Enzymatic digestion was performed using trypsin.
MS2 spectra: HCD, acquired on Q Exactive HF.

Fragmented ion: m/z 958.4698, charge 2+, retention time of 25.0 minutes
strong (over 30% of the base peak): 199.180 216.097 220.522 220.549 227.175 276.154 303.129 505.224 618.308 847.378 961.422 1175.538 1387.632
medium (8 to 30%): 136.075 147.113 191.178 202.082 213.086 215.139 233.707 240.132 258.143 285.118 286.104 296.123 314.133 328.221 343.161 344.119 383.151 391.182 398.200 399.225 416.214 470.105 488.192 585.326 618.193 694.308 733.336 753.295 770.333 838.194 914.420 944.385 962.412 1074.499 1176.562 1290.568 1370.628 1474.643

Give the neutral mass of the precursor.
1914.925 Da, where the mass equals 2 times (m/z − 1.00728).

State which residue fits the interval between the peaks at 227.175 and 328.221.
Spacing 101.046 -> threonine (T), residue mass 101.048.

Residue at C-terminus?
K (lysine).

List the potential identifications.
ILTNSPDTLNNDLNDEK (very high, 99%)

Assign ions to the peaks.
147.11 [y1]; 199.18 [a2]; 202.08 [NS internal]; 213.09 [PD internal]; 215.14 [LT internal]; 216.10 [TN internal]; 227.18 [b2]; 258.14 [y2-H2O]; 276.15 [y2]; 285.12 [TNS-H2O internal]; 296.12 [PDT-H2O internal]; 303.13 [TNS internal]; 314.13 [PDT internal]; 328.22 [b3]; 343.16 [NDL internal]; 344.12 [NND internal]; 391.18 [y3]; 416.21 [LTNS internal]; 488.19 [y4-NH3]; 505.22 [y4]; 618.31 [y5]; 733.34 [y6]; 847.38 [y7]; 944.39 [y8-NH3]; 961.42 [y8]; 1074.50 [y9]; 1290.57 [y11]; 1387.63 [y12]

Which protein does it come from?
HECT-type E3 ubiquitin transferase (PF3D7_0826100, Q8IB94), residues 3323 to 3339.

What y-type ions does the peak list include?
y1, y2, y3, y4, y5, y6, y7, y8, y9, y11 and y12.